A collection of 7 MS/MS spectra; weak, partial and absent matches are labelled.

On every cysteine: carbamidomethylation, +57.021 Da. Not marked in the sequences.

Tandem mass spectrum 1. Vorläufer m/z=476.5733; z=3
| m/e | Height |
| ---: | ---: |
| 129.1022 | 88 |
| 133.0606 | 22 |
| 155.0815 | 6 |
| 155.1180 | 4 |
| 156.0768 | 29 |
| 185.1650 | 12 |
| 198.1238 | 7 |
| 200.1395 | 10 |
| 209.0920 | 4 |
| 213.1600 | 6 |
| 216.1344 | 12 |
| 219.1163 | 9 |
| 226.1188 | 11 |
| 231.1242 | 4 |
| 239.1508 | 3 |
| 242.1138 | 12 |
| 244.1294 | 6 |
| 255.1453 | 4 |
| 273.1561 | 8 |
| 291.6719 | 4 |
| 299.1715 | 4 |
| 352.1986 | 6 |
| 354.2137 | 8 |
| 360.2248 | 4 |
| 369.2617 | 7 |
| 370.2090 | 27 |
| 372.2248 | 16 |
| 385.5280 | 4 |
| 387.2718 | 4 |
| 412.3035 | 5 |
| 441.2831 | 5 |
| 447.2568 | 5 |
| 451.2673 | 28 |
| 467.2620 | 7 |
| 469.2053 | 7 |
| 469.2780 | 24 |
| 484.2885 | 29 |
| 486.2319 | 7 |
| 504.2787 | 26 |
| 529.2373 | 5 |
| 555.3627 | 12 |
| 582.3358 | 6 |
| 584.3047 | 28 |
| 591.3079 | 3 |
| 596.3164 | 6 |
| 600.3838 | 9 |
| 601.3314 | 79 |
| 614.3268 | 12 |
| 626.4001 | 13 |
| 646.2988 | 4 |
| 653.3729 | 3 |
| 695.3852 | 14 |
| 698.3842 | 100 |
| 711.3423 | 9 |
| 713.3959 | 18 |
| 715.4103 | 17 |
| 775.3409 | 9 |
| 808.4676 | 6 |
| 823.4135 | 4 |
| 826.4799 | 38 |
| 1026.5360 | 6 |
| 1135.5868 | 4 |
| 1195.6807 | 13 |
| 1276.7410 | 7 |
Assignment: M[Oxidation]VGRDAEAGGIAKH
Confidence: 0.90
Other possibilities: n/a
Mods: oxidation on M1
Calculated monoisotopic mass: 1426.6987 Da
Precursor error: -0.4 ppm
Share of listed intensity explained: 12%
Source protein: Probable methylcrotonoyl-CoA carboxylase beta chain, mitochondrial (mccc-2, P34385)
Location: 453-466
Annotation: 156.08 [y1] | 451.27 [y4-NH3] | 219.12 [a2] | 775.34 [b7] | 711.34 [b7-CH4SO] | 582.34 [y6] | 291.67 [y6 2+] | 646.30 [b6] | 591.31 [y12 2+] | 653.37 [y7]

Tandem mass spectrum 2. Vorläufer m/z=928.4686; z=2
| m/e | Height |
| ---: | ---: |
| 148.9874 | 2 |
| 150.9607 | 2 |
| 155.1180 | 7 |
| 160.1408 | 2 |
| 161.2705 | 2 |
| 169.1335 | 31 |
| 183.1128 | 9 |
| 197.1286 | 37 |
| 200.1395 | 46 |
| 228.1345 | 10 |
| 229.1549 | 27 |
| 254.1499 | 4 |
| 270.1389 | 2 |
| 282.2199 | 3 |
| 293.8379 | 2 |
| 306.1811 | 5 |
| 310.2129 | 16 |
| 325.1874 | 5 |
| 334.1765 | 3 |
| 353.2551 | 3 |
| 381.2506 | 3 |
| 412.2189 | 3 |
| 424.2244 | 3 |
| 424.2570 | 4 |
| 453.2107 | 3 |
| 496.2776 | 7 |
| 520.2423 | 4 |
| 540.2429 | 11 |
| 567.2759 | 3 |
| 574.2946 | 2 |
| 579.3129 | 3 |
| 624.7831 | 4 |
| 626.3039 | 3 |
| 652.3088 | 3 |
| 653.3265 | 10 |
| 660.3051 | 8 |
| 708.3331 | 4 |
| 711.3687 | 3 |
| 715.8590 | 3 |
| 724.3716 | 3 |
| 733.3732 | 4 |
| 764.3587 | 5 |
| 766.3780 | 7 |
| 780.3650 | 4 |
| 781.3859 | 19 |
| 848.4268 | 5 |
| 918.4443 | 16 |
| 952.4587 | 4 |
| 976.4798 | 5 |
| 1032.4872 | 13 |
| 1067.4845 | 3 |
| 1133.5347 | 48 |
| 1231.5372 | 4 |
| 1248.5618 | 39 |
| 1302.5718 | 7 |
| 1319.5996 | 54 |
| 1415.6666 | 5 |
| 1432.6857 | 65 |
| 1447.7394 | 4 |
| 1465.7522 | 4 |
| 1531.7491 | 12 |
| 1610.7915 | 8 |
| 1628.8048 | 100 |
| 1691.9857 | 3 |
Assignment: NIPVLADTNHQISRDY
Confidence: 0.99
Other possibilities: n/a
Mods: none
Calculated monoisotopic mass: 1854.9224 Da
Precursor error: +0.1 ppm
Share of listed intensity explained: 82%
Source protein: Peroxiredoxin prdx-2 (prdx-2, A0A0K3AUJ9)
Location: 104-119
Annotation: 1628.80 [y14] | 1432.69 [y12] | 1319.60 [y11] | 1133.53 [y9] | 200.14 [a2] | 1248.56 [y10] | 197.13 [int PV] | 169.13 [int PV-CO] | 781.39 [y6] | 310.21 [int IPV] | 918.44 [y7] | 1032.49 [y8] | 1531.75 [y13] | 540.24 [y4] | 228.13 [b2] | 653.33 [y5] | 660.31 [y11 2+] | 1610.79 [y14-H2O] | 496.28 [int PVLAD] | 1302.57 [y11-NH3] | 766.38 [y13 2+] | 1415.67 [y12-NH3] | 764.36 [y6-NH3] | 325.19 [b3] | 1231.54 [y10-NH3] | 624.78 [y10 2+] | 708.33 [y12-NH3 2+] | 424.26 [b4] | 453.21 [y3] | 567.28 [y9 2+] | 381.25 [int PVLA]

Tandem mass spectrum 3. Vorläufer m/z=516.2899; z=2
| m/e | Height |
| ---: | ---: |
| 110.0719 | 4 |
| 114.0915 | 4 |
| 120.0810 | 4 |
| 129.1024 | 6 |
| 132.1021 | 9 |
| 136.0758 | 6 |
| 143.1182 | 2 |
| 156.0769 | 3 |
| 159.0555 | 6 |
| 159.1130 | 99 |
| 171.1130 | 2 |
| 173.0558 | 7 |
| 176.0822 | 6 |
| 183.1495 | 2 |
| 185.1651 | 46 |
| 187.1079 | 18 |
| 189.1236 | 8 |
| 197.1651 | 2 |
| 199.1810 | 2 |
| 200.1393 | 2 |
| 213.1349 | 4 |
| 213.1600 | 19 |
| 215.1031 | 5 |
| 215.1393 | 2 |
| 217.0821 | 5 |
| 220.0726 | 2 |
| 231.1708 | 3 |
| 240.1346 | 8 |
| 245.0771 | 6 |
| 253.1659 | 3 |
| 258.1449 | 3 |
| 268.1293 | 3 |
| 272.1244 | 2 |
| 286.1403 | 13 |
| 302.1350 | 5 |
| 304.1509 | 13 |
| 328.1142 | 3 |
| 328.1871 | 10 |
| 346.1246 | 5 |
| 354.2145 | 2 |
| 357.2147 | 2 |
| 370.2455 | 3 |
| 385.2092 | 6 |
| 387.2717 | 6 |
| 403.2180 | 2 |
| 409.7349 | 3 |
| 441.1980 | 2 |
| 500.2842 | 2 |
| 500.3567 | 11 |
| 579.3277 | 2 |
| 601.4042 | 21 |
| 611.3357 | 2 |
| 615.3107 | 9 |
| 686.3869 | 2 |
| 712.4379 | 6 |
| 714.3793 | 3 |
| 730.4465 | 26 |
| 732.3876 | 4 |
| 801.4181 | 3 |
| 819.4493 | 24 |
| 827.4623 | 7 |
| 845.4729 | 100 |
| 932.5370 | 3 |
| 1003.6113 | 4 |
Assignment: SVDETLRLV
Confidence: 0.70
Other possibilities: SVDETLRVL [0.15]
Annotation, assuming the first: 845.47 [y7] | 159.11 [a2] | 730.45 [y6] | 601.40 [y5] | 213.16 [y2-H2O] | 187.11 [b2] | 500.36 [y4] | 827.46 [y7-H2O] | 387.27 [y3] | 712.44 [y6-H2O] | 245.08 [int DE] | 215.10 [int VD] | 346.12 [int DET] | 302.14 [b3] | 217.08 [int DE-CO] | 328.11 [int DET-H2O] | 370.25 [y3-NH3] | 801.42 [b7] | 231.17 [y2] | 500.28 [int ETLR] | 215.14 [int TL] | 357.21 [y6-NH3 2+]

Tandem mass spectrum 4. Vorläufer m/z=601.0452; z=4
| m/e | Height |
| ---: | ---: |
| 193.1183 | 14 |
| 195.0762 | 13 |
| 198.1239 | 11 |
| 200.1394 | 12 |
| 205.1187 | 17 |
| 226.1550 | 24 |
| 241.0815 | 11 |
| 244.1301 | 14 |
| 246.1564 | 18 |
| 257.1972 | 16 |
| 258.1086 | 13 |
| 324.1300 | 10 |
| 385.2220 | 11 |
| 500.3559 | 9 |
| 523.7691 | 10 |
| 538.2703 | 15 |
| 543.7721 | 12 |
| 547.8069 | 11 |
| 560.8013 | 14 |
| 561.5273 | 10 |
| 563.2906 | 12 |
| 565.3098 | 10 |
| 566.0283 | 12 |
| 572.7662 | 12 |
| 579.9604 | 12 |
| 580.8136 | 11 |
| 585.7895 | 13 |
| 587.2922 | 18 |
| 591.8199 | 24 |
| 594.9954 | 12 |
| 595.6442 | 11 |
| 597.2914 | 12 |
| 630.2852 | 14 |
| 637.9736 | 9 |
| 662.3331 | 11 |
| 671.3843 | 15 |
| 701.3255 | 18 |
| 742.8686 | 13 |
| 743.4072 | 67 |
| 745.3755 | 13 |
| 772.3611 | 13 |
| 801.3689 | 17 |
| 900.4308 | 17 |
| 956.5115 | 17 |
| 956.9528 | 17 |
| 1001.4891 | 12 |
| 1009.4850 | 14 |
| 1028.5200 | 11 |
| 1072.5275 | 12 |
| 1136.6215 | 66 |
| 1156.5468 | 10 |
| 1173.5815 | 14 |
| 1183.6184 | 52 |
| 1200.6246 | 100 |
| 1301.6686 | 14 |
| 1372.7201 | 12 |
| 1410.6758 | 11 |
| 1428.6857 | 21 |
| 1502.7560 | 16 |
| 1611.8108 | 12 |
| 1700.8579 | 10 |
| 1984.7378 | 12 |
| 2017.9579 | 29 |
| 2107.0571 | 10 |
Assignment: AAKNSGGDAQEAKTAEEPKKEQN
Confidence: 0.90
Other possibilities: n/a
Mods: none
Calculated monoisotopic mass: 2400.1517 Da
Precursor error: -0.0 ppm
Share of listed intensity explained: 24%
Source protein: Heat shock protein hsp-6 (hsp-6, P11141)
Location: 635-657
Annotation: 743.41 [y6] | 587.29 [y10 2+] | 701.33 [b8] | 956.95 [y18-NH3 2+] | 900.43 [b10] | 1173.58 [y10] | 1301.67 [y11] | 772.36 [b9] | 742.87 [y13-NH3 2+] | 1072.53 [y9] | 1611.81 [y14-H2O] | 1372.72 [y12] | 1001.49 [y8] | 385.22 [b4] | 1156.55 [y10-NH3] | 1700.86 [y15]

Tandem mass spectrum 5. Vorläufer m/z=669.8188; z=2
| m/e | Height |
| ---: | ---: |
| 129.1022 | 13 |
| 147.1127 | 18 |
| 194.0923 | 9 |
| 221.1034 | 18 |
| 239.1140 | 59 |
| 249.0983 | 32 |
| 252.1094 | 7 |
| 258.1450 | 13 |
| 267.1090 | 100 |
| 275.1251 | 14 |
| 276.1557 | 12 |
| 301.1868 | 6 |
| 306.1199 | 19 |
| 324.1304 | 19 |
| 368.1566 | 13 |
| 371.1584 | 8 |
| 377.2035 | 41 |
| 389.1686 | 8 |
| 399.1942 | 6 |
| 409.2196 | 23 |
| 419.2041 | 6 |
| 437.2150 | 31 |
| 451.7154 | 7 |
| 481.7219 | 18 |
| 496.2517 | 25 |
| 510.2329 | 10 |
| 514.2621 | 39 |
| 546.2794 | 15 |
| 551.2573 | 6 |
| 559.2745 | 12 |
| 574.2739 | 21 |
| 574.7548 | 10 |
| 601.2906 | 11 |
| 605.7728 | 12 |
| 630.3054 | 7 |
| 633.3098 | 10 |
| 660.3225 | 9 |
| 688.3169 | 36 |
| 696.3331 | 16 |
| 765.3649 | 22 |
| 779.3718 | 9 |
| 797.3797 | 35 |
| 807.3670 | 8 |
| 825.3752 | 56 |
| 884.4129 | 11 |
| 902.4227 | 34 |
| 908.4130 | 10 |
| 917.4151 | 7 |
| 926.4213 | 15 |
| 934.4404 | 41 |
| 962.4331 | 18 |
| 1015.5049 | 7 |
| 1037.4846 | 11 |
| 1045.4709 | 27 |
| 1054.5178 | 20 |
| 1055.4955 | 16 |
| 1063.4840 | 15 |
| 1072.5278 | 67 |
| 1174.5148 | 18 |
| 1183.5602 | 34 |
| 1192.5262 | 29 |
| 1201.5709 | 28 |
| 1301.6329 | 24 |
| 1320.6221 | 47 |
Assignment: HEGLHNHHTEK
Confidence: 0.99
Other possibilities: n/a
Mods: none
Calculated monoisotopic mass: 1337.6225 Da
Precursor error: +0.4 ppm
Share of listed intensity explained: 82%
Annotation: 267.11 [b2] | 1072.53 [y9] | 239.11 [a2] | 825.38 [b7] | 377.20 [y3] | 934.44 [a8] | 514.26 [y4] | 688.32 [b6] | 797.38 [a7] | 902.42 [y7] | 1183.56 [y10-H2O] | 249.10 [b2-H2O] | 437.22 [b4] | 1192.53 [b10] | 1201.57 [y10] | 1045.47 [b9-H2O] | 496.25 [y4-H2O] | 409.22 [a4] | 765.36 [y6] | 574.27 [b5] | 1054.52 [y9-H2O] | 324.13 [b3] | 306.12 [b3-H2O] | 962.43 [b8] | 147.11 [y1] | 1174.51 [b10-H2O] | 481.72 [b8 2+] | 1055.50 [y9-NH3] | 1063.48 [b9] | 546.28 [a5] | 275.13 [int HH] | 368.16 [int HTE] | 129.10 [y1-H2O] | 258.15 [y2-H2O] | 276.16 [y2] | 601.29 [y10 2+] | 884.41 [y7-H2O] | 633.31 [y5-H2O] | 660.32 [a6] | 807.37 [b7-H2O] | 389.17 [int HNH] | 451.72 [y7 2+] | 1015.50 [y8] | 252.11 [int HN] | 419.20 [b4-H2O]

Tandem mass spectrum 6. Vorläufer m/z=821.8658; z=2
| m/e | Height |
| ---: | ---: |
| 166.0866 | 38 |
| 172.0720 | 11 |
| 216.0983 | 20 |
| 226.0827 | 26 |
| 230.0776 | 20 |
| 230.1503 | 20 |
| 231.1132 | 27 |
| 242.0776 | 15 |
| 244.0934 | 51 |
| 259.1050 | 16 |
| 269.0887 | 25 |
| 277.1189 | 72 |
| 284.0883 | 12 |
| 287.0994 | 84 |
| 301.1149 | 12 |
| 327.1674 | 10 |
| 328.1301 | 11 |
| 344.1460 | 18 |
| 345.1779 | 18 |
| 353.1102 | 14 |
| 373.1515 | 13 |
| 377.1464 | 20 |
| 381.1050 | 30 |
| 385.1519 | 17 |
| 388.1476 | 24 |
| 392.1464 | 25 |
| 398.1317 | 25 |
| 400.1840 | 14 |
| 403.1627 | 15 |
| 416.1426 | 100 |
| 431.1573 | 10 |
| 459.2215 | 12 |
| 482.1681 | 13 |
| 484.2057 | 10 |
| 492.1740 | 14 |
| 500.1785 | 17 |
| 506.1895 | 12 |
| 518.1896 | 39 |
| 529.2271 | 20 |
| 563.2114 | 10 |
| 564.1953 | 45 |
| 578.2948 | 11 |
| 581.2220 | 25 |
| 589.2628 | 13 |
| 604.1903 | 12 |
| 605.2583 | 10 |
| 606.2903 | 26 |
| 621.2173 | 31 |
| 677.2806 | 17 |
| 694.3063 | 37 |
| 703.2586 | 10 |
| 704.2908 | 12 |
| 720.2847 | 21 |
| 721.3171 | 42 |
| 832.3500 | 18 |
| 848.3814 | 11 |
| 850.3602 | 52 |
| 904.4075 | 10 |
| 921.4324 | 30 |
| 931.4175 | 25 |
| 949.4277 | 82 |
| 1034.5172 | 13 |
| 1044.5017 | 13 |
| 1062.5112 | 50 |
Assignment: TKDNFDEVINGN[Deamidated]EF
Confidence: 0.80
Other possibilities: TKDNFDEVIN[Deamidated]GNEF [0.10]
Source protein: Protein disulfide-isomerase 2 (pdi-2, Q17770)
Location: 29-42
Annotation, assuming the first: 416.14 [int NGN[Deamidated]E] | 287.10 [int NGN[Deamidated]] | 949.43 [b8] | 277.12 [y2-H2O] | 850.36 [b7] | 1062.51 [b9] | 564.20 [y5-NH3] | 721.32 [b6] | 166.09 [y1] | 694.31 [y6] | 921.43 [a8] | 606.29 [b5] | 931.42 [b8-H2O] | 392.15 [y3-H2O] | 581.22 [y5] | 230.08 [int DN] | 377.15 [int DNF] | 230.15 [b2] | 344.15 [int DEV] | 832.35 [b7-H2O] | 345.18 [b3] | 677.28 [y6-NH3] | 400.18 [int INGN[Deamidated]] | 492.17 [int DNFD] | 589.26 [b5-NH3] | 1034.52 [a9] | 1044.50 [b9-H2O] | 459.22 [b4] | 704.29 [b6-NH3] | 506.19 [int NFDE] | 578.29 [a5] | 172.07 [int NG] | 563.21 [y5-H2O] | 904.41 [y8-H2O] | 327.17 [b3-H2O]

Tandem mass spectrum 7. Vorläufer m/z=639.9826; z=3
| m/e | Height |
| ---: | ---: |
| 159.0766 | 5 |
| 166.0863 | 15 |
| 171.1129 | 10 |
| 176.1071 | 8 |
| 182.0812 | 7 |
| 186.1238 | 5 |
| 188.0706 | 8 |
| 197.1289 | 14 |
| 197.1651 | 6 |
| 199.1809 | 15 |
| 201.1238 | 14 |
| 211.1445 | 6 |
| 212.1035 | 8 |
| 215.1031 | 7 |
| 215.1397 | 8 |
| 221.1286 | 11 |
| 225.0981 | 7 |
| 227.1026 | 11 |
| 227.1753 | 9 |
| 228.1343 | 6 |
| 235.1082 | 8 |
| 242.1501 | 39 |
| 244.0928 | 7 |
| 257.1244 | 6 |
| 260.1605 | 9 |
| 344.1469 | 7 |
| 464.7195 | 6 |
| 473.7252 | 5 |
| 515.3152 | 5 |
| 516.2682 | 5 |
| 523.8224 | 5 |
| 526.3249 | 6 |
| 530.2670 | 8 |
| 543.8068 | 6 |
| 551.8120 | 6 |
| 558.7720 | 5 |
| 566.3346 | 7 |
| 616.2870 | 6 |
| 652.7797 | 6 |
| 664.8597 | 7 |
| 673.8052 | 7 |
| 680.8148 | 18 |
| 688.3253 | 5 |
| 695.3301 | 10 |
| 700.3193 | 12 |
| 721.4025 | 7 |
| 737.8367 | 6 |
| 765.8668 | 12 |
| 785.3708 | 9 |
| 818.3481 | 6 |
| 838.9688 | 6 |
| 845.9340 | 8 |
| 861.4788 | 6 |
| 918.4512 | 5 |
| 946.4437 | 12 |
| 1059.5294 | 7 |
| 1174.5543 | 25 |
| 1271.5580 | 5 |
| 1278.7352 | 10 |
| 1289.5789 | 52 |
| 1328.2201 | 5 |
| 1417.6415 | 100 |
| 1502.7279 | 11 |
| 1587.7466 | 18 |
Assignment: KIDRCDSALDDAGLGAQL
Confidence: 0.99
Other possibilities: n/a
Mods: only the fixed ones
Calculated monoisotopic mass: 1916.9262 Da
Precursor error: -0.1 ppm
Share of listed intensity explained: 54%
Source protein: CSD domain-containing protein (cey-3, P91398)
Location: 243-260
Annotation: 1417.64 [b13] | 1289.58 [b11] | 242.15 [y2-H2O] | 1174.55 [b10] | 1587.75 [b15] | 680.81 [b12 2+] | 765.87 [b14 2+] | 700.32 [b13-H2O 2+] | 946.44 [b8] | 171.11 [int GL] | 785.37 [b15-H2O 2+] | 260.16 [y2] | 530.27 [b9 2+] | 244.09 [int DAG] | 1059.53 [b9] | 344.15 [int LDD] | 257.12 [int GAQ] | 464.72 [b8-H2O 2+] | 228.13 [int GLG] | 473.73 [b8 2+] | 159.08 [int SA] | 918.45 [a8]

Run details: Derived from Caenorhabditis elegans. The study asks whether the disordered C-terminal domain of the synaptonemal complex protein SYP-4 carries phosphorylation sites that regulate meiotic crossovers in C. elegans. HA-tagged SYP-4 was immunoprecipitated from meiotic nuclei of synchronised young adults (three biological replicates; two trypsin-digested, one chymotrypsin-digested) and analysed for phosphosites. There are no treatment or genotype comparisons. The proteins had been digested by chymotrypsin.